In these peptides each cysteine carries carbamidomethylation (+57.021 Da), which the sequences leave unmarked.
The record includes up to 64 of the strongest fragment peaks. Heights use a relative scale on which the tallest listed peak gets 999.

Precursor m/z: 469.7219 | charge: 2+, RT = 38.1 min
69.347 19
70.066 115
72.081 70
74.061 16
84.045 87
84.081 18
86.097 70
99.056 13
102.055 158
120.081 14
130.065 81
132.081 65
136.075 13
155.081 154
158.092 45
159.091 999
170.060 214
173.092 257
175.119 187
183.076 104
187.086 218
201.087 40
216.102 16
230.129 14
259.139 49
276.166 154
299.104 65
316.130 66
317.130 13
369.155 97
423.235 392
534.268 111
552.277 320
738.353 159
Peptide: EAWEFTR
Estimated probability: 0.99
Chemical formula: C43H59N11O13
Theoretical neutral mass: 937.4294 Da
Error: -0.1 ppm
Bond coverage: 5 of 6
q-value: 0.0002
Protein's organism: Escherichia coli
Measured neutral mass: 937.429 Da
Identified fragments: 175.12 y1, 276.17 y2, 423.24 y3, 552.28 y4, 738.35 y5, 201.09 b2, 158.09 y1-NH3, 259.14 y2-NH3, 534.27 y4-H2O, 183.08 b2-H2O, 369.16 b3-H2O, 102.06 a1, 173.09 a2, 316.13 int WE, 74.06 imm T, 84.05 imm E-H2O, 120.08 imm F, 159.09 imm W

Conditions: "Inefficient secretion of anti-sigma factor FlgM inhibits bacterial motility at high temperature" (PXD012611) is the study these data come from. The sample derives from Escherichia coli. Conditions of this sample: run type: fraction series; material: cells; pool: peptides of all growth temperatures (37°C and 42°C); extract: high pH reversed-phase peptide fraction. Proteins were subjected to digestion with trypsin. Measurements were performed with Q Exactive as the instrument.